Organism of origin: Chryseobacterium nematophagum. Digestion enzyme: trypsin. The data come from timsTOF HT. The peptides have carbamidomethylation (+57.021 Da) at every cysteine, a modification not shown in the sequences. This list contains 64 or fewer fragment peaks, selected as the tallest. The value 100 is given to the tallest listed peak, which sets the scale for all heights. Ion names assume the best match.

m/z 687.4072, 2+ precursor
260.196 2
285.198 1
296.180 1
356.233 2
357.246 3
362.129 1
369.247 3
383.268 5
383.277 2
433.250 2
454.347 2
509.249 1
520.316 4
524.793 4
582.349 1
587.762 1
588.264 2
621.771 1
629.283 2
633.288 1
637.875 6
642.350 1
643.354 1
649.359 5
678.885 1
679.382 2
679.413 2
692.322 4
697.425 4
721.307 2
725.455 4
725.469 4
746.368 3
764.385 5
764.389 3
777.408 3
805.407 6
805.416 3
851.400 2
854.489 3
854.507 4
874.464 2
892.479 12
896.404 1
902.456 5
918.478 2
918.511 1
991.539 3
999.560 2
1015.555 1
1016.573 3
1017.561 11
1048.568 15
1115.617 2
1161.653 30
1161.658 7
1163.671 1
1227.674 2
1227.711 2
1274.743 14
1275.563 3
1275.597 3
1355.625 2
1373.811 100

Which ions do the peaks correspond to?
260.196 = y2; 357.246 = y3; 383.268 = b4; 520.316 = y4; 524.793 = y9^2; 637.875 = y11^2; 649.359 = y5; 678.885 = p-NH3^2; 679.382 = p-NH3^2 isotope; 725.455 = b7; 746.368 = y6-H2O; 764.385 = y6; 854.507 = b8; 874.464 = y7-H2O; 892.479 = y7; 991.539 = y8; 999.560 = b9-H2O; 1017.561 = b9; 1048.568 = y9; 1161.653 = y10; 1227.711 = b11; 1274.743 = y11; 1373.811 = p

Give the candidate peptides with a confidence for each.
VILGVKDEYPIK 0.99

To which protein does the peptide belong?
Histidine kinase (D1632_11635, A0A3M7L8E5), residues 50 to 61; the same sequence is also encoded elsewhere (other genes: 1).